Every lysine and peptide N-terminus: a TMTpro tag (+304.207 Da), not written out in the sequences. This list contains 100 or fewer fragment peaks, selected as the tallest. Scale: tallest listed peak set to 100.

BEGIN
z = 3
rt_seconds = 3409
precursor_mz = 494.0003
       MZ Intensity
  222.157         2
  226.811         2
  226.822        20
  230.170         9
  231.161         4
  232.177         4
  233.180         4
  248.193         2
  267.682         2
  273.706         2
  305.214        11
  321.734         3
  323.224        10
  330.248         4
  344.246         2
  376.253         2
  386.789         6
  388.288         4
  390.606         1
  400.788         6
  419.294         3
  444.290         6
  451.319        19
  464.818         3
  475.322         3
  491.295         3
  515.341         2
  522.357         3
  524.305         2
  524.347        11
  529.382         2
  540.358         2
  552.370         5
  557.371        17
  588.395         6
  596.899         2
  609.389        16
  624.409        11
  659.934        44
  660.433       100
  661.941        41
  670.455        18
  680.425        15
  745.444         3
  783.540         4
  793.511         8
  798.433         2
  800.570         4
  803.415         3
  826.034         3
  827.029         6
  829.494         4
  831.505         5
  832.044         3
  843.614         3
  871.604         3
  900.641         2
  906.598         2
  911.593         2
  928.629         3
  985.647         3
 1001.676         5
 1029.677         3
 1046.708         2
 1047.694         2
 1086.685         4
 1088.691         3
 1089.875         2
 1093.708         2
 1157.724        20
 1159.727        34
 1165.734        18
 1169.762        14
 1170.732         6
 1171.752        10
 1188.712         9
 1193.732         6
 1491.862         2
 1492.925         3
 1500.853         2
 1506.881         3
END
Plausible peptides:
* RLILAGTK [99%]
PTMs: only the fixed ones
Mass error: -0.2 ppm
Share of listed intensity explained: 24%
Protein match: Hydroxymethylglutaryl-CoA lyase (mvaB, Q6MHG9)
Observed mass: 1478.979 Da
Peak labels: 451.319 y1, 552.370 y2, 609.389 y3, 680.425 y4, 793.511 y5, 906.598 y6, 231.161 b1++, 344.246 b3++, 800.570 b4, 400.788 b4++, 871.604 b5, 928.629 b6, 464.818 b6++, 1029.677 b7, 515.341 b7++, 267.682 y2-H2O++, 1001.676 y7-H2O, 557.371 b2-NH3, 670.455 b3-NH3, 783.540 b4-NH3, 911.593 b6-NH3, 843.614 a5, 305.214 intact tag

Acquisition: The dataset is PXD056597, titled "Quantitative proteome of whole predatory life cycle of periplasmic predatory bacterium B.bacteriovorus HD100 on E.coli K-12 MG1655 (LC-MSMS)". Sample species: Bdellovibrio bacteriovorus HD100. Proteins were proteolysed with trypsin. The data come from Orbitrap Fusion Lumos.